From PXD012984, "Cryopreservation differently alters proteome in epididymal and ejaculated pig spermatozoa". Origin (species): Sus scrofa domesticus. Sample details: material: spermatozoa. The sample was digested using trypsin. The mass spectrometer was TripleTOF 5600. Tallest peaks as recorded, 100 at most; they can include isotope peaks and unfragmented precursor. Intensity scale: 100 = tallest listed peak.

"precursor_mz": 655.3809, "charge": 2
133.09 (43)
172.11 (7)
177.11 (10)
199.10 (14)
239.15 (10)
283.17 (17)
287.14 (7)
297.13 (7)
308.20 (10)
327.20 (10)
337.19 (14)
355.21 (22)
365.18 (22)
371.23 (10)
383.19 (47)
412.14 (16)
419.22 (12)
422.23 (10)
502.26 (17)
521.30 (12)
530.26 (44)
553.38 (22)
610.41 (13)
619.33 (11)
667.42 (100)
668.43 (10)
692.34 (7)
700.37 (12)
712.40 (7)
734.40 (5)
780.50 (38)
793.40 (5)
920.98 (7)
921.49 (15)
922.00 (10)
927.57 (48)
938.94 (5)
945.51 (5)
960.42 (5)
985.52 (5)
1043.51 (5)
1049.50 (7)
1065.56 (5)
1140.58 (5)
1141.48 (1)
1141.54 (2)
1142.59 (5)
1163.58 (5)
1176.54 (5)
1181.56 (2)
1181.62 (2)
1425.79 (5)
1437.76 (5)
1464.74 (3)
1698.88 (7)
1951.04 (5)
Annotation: 553.38: y5, 610.41: y6 +G, 667.42: y7 +G, 780.50: y8 +L, 927.57: y9 +F, 383.19: b4, 530.26: b5 +F, 700.37: b7 +LG, 365.18: b4-H2O, 668.43: y7 13C
Peptide call: [Gln->pyro-Glu]-QGTIFLGGPPLVK (0.90)
Modifications: cyclisation to pyroglutamate on the N-terminus; Chemical formula: C63H100N14O16; Monoisotopic mass: 1308.7442 Da; Precursor error: +2.3 ppm; Explained intensity: 47%; Backbone bonds with an ion: 5 of 12; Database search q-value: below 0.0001; From protein: Methylcrotonoyl-CoA carboxylase beta chain, mitochondrial (MCCC2, A0A0B8S051); Residues: 236-248; Neutral mass: 1308.747 Da